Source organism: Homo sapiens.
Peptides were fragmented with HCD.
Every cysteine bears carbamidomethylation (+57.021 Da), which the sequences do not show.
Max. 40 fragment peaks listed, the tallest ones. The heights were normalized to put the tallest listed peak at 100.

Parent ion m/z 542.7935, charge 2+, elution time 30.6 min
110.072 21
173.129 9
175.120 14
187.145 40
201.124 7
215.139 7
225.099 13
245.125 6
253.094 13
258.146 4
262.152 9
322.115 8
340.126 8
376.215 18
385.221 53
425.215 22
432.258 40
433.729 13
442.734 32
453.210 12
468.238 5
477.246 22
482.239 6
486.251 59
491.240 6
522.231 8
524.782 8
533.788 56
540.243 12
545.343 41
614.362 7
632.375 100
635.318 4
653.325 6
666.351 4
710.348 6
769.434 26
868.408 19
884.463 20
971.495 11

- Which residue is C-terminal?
  Arginine, R.

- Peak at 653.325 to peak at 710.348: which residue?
  gap=57.023; residue=glycine (G); residue mass=57.021

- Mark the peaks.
  - 110.072: immonium H
- 173.129: a2
- 175.120: y1
- 201.124: b2
- 225.099: int(HS)
- 245.125: y2-17
- 253.094: int(DH)
- 258.146: int(SLG)
- 262.152: y2
- 322.115: int(SDH-18)
- 340.126: int(SDH)
- 376.215: y7-18^2
- 385.221: y7^2
- 425.215: a4
- 432.258: y4
- 433.729: y8-18^2
- 442.734: y8^2
- 453.210: b4
- 477.246: y9-18^2
- 486.251: y9^2
- 522.231: b5-18
- 533.788: prec-18^2
- 540.243: b5
- 545.343: y5
- 614.362: y6-18
- 632.375: y6
- 635.318: b6-18
- 653.325: b6
- 710.348: b7
- 769.434: y7
- 884.463: y8
- 971.495: y9

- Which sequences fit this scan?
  {"LSDHSLGISR": "99%"}